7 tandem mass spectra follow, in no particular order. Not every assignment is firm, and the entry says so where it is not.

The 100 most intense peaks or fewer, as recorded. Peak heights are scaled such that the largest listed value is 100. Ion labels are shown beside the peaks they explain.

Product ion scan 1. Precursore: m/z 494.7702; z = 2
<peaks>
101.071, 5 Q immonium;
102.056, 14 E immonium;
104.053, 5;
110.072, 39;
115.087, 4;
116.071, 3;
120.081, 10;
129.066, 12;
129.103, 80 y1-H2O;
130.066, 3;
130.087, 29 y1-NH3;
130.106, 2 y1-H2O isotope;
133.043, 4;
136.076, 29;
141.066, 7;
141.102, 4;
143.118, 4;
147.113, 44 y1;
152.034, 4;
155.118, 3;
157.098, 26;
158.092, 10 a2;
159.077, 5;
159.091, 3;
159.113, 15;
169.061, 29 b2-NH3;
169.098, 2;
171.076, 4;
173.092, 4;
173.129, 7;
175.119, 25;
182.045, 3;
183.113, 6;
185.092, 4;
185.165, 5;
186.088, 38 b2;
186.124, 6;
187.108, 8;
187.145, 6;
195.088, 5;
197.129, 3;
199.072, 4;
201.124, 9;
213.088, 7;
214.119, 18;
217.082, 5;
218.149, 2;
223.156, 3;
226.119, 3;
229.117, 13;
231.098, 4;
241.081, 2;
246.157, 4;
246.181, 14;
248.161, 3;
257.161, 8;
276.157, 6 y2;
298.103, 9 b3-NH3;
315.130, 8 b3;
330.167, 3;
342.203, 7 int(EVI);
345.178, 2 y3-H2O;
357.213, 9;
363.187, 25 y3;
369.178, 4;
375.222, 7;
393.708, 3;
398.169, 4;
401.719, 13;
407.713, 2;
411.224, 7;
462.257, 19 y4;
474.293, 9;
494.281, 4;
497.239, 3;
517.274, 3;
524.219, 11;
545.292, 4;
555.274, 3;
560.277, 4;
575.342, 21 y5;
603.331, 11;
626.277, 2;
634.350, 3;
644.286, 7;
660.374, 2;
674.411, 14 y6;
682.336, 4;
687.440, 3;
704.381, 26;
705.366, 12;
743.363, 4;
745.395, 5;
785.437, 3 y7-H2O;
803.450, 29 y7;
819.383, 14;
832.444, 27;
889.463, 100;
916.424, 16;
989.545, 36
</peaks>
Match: GQEVIVSEK
Conf.: high
PTMs: none
Monoisotopic mass: 987.5237 Da
Mass error: +2.2 ppm
Explained intensity: 35%
Bond coverage: 7 of 8
Precursor neutral mass: 987.526 Da

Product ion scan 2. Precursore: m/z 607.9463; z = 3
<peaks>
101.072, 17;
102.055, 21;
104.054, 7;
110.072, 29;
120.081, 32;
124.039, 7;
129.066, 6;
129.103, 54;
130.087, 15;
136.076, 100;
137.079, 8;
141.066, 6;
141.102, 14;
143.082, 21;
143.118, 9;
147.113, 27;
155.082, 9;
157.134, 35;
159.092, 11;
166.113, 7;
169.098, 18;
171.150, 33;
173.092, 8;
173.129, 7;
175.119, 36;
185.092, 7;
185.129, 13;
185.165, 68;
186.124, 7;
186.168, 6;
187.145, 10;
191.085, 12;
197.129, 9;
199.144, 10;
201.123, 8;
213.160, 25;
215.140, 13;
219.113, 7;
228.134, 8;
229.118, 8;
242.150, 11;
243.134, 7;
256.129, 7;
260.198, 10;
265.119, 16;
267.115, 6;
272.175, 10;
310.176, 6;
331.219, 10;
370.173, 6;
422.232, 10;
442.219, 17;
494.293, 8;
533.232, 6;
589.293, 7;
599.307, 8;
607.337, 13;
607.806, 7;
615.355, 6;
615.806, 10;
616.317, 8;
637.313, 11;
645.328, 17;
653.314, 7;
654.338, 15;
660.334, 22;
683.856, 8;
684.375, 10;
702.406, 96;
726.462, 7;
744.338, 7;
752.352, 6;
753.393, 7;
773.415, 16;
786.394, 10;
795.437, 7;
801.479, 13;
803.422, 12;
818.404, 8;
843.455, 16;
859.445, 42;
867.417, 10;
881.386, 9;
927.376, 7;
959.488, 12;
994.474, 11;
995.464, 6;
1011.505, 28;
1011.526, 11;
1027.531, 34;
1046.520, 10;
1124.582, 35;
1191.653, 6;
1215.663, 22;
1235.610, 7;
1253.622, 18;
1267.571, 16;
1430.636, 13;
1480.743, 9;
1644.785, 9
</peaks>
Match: no peptide assigned
Precursor neutral mass: 1820.817 Da

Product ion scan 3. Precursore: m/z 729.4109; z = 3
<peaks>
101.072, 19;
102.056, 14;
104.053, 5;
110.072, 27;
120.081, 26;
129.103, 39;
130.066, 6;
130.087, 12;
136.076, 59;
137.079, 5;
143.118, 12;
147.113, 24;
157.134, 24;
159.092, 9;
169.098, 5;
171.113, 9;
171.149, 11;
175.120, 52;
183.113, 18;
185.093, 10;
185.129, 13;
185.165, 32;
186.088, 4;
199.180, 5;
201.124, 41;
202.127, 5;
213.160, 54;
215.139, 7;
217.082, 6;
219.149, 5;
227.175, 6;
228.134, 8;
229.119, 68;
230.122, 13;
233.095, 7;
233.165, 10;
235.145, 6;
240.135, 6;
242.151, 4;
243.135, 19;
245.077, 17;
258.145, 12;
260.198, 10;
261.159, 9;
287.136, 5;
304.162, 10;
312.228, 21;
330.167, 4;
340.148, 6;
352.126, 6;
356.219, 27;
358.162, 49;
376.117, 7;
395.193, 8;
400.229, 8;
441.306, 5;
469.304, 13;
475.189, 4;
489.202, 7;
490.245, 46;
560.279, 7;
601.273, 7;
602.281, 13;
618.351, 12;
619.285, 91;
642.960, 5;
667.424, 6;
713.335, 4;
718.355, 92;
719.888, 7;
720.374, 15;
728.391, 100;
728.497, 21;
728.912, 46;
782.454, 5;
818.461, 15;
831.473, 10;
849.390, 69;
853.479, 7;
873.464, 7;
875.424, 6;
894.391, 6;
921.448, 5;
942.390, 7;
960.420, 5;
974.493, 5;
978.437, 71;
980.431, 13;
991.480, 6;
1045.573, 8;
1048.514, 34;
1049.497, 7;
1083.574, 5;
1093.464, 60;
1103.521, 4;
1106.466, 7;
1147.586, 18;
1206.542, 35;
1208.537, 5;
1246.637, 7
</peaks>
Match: unknown
Precursor neutral mass: 2185.211 Da

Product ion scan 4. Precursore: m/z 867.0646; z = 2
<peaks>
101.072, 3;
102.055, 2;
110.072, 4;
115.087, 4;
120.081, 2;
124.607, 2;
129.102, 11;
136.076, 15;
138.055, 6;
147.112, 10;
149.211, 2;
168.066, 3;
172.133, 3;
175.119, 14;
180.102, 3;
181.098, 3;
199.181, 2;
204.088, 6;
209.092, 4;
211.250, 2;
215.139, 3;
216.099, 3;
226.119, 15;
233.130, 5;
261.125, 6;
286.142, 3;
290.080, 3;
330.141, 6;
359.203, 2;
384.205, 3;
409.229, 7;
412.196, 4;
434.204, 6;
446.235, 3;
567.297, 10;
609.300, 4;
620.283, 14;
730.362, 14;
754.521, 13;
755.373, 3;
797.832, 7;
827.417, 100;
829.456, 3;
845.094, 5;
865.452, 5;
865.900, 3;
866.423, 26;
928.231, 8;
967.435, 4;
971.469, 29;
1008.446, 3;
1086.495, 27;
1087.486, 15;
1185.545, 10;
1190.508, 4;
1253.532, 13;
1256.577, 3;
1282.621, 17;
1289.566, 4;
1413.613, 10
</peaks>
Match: unassigned
Precursor neutral mass: 1732.115 Da

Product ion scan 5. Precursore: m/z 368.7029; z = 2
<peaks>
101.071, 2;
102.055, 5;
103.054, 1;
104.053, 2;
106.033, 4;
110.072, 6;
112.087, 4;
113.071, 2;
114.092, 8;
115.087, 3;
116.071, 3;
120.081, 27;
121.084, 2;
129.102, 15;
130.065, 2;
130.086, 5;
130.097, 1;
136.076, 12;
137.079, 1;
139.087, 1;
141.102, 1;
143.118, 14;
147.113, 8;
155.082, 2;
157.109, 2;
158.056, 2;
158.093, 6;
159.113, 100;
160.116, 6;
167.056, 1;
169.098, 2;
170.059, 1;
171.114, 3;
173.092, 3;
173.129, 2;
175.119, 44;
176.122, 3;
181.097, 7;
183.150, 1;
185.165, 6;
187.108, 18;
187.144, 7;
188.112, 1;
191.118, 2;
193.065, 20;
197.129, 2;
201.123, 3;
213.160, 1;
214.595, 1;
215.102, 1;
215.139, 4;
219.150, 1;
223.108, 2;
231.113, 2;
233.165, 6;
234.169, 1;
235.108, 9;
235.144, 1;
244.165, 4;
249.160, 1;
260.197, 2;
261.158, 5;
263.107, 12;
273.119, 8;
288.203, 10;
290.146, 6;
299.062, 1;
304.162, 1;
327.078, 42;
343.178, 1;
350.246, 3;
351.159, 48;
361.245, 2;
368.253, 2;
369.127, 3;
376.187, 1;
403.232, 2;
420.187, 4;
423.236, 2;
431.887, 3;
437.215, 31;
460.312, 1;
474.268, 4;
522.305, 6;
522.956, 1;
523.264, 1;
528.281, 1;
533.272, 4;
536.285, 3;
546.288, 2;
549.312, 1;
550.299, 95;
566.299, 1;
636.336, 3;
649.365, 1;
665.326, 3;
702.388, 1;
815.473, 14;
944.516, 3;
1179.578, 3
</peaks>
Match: no confident match
Precursor neutral mass: 735.391 Da

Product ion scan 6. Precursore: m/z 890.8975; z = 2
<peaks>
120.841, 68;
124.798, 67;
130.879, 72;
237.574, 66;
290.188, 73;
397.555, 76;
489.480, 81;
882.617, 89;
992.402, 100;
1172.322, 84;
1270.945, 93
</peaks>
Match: unknown
Precursor neutral mass: 1779.780 Da

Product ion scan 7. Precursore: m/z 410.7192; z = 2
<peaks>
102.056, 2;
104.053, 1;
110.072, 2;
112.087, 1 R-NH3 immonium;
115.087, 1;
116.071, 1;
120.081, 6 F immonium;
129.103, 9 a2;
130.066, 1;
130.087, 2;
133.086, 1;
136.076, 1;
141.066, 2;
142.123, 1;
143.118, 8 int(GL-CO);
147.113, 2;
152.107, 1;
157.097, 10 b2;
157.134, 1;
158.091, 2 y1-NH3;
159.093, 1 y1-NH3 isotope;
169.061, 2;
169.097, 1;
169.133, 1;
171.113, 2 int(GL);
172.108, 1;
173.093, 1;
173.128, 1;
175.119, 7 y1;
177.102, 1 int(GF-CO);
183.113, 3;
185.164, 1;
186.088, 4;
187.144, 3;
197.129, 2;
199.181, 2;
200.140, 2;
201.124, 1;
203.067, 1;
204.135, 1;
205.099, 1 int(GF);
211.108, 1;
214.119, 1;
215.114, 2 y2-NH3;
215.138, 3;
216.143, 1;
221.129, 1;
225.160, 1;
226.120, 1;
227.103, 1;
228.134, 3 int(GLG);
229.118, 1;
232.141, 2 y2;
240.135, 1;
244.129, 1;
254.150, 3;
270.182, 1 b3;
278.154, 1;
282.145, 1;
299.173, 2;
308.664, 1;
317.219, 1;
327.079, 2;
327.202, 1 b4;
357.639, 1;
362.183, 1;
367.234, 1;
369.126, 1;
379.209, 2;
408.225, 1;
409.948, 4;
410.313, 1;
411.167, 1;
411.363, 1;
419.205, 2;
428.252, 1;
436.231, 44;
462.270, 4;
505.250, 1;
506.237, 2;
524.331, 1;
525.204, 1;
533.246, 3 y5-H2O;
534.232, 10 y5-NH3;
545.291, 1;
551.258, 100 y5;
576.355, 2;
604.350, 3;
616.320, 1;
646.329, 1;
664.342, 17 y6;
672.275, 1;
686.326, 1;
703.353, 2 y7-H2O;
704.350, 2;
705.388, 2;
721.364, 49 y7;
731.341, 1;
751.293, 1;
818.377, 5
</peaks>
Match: VGLGFDGR
Conf.: low
Precursor neutral mass: 819.424 Da

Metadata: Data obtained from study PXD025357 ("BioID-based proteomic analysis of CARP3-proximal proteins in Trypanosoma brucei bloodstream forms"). Organism: Trypanosoma brucei. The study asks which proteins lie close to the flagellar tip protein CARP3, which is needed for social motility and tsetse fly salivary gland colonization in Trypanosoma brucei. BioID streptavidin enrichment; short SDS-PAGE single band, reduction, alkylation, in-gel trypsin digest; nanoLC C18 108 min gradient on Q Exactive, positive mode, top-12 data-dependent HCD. The protein sample was treated with trypsin for digestion. The experiment used Q Exactive as its mass spectrometer. Fragment peaks have been charge-reduced to 1+ wherever their charge could be determined.